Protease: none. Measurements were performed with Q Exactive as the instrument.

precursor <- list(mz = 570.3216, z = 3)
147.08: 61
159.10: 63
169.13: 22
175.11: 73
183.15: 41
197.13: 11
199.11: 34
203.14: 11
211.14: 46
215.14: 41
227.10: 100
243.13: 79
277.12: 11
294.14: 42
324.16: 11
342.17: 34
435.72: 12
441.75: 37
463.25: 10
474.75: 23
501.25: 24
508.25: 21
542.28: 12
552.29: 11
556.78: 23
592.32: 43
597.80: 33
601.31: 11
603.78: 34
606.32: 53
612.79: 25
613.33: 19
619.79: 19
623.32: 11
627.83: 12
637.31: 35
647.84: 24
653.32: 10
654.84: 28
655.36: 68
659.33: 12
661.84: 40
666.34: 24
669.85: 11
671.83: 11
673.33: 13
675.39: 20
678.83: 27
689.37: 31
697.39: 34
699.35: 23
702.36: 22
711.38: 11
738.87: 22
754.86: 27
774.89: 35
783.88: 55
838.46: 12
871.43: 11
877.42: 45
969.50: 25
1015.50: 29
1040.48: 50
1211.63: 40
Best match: LEMYKVHNPVPLIVG
Chance of being right: 99%
Next best: none
Modified residues: none
Theoretical neutral mass: 1707.9382 Da
Share of listed intensity explained: 23%
Backbone bonds with an ion: 7 of 14
Precursor neutral mass: 1707.943 Da
Fragment annotation:
m/z 175.11: y2
m/z 215.14: a2
m/z 243.13: b2
m/z 508.25: b8²⁺
m/z 556.78: b9²⁺
m/z 597.80: b10-NH3²⁺
m/z 606.32: b10²⁺
m/z 654.84: b11²⁺
m/z 711.38: b12²⁺
m/z 1015.50: b8
m/z 1211.63: b10